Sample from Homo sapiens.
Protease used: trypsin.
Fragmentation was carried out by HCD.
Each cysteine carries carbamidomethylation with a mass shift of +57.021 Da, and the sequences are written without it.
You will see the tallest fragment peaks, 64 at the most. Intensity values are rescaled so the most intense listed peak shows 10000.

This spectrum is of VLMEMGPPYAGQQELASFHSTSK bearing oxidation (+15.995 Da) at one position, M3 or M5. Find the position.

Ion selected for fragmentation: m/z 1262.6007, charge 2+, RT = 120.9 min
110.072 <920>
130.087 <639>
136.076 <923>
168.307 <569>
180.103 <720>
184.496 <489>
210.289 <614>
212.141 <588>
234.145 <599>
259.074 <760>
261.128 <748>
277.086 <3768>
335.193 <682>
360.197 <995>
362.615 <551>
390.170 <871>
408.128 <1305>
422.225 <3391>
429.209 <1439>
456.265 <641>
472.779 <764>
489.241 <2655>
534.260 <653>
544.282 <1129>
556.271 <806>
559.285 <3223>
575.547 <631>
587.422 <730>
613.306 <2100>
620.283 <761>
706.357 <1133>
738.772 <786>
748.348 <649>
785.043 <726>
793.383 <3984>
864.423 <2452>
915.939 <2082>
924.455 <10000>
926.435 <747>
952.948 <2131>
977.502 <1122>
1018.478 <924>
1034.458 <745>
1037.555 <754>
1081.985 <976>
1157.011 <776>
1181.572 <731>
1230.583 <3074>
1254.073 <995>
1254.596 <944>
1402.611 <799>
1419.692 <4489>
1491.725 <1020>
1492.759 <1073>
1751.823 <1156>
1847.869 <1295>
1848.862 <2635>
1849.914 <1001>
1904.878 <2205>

ion(s): b3 at 360.197, b4 at 489.241 and y19++ at 1018.478 | fits: M3 | does not fit: M5. site: M3 | peptide: VLM[+15.9949]EMGPPYAGQQELASFHSTSK.

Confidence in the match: confident
Matched peaks:
110.072	Imm-H
130.087	y1-NH3
136.076	Imm-Y
234.145	y2
259.074	internal-M[+15.9949]E-H2O
261.128	internal-LM[+15.9949]
277.086	internal-M[+15.9949]E
335.193	y3
360.197	b3
390.170	internal-LM[+15.9949]E
408.128	internal-M[+15.9949]EM
422.225	y4
489.241	b4
559.285	y5
613.306	b6-CH4SO
620.283	b5
706.357	y6
793.383	y7
864.423	y8
915.939	y17-NH3++
924.455	y17++
952.948	y18++
977.502	y9
1018.478	y19++
1034.458	b9
1254.073	parent-NH3++
1419.692	y13
1847.869	y17
1848.862	y17 13C
1904.878	y18